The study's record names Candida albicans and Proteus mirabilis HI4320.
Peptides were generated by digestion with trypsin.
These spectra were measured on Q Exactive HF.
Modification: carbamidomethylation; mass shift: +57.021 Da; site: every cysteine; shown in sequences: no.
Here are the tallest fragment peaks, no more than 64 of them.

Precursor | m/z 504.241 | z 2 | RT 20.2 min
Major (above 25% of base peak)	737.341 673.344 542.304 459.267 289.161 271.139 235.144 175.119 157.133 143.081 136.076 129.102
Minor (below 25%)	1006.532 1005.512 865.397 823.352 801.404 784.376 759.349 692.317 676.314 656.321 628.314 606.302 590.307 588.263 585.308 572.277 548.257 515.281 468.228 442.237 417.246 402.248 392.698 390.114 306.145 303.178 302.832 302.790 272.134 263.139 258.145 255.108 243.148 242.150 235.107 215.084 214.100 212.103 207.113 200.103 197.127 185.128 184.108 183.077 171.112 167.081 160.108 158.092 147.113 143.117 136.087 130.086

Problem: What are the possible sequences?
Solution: AAQMM[+15.9949]GINR
Confidence: 85%
Other contenders: AAQM[+15.9949]MGINR (prob. 10%)

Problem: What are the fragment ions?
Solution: 673.344 y6-CH4SO, 459.267 y4, 542.304 y5-CH4SO, 143.081 b2, 289.161 y2, 175.119 y1, 271.139 b3, 737.341 y6, 272.134 y2-NH3, 606.302 y5, 801.404 y7-CH4SO, 402.248 y3, 442.237 y4-NH3, 158.092 y1-NH3, 865.397 y7, 243.148 a3

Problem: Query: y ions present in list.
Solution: y1, y2, y3, y4, y5, y6 and y7.

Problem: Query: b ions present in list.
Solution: b2 and b3.